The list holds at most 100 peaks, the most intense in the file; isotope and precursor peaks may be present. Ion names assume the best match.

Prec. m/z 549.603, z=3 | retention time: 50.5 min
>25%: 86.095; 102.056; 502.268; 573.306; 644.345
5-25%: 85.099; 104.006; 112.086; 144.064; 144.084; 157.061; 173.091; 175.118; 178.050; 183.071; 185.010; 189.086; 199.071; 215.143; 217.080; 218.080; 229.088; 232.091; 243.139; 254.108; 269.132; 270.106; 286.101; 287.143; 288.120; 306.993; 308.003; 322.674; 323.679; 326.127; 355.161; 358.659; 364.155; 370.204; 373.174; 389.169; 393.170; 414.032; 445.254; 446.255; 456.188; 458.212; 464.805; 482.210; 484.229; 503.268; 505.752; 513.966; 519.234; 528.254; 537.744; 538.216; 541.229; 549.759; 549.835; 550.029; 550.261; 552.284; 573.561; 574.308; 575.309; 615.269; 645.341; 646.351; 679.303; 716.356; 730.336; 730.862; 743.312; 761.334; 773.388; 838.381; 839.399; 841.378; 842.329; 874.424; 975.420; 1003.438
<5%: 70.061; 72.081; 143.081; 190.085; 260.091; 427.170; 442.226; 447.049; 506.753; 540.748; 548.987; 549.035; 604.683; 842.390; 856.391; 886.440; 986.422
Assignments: 175.118 y1 +R | 445.254 y4 +GNV | 502.268 y5 +G | 573.306 y6 +A | 644.345 y7 +A | 322.674 y7(2+) | 773.388 y8 +E | 217.080 b2 +DT | 288.120 b3 +A | 389.169 b4 +T | 761.334 b8 | 874.424 b9 +L | 1003.438 b10 +E | 199.071 b2-H2O | 270.106 b3-H2O | 743.312 b8-H2O | 856.391 b9-H2O | 189.086 a2 | 143.081 internal AA | 173.091 internal TA | 72.081 immonium V | 86.095 immonium L/I | 102.056 immonium E | 112.086 immonium R-NH3 | 503.268 y5 13C | 574.308 y6 13C
Ranking:
- DTATIDGSLEAAGGNVR [0.99]
Modifications: none; Formula: C66H111N21O28; Calculated mass: 1645.7907 Da; Share of listed intensity explained: 45%; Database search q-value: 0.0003; Residues the ladder does not order: D1-T2, I5-S8, G14-V16

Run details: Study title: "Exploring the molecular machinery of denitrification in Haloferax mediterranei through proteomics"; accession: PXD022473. Sample source (organism): Haloferax mediterranei ATCC 33500. Conditions of this sample: strain: R-4 (ATCC 33500); material: membrane fraction (detergent micelles); genotype: wild type; treatment: anaerobic with 50 mM nitrate (denitrifying); time: 6 days anaerobic incubation; medium: 20% salt water with 0.5% yeast extract; extract: Triton X-100 solubilised membrane proteins; method: reversed-phase peptide LC, positive ESI QTOF, Auto MS/MS. The proteins had been digested by trypsin. Fragmentation = CID.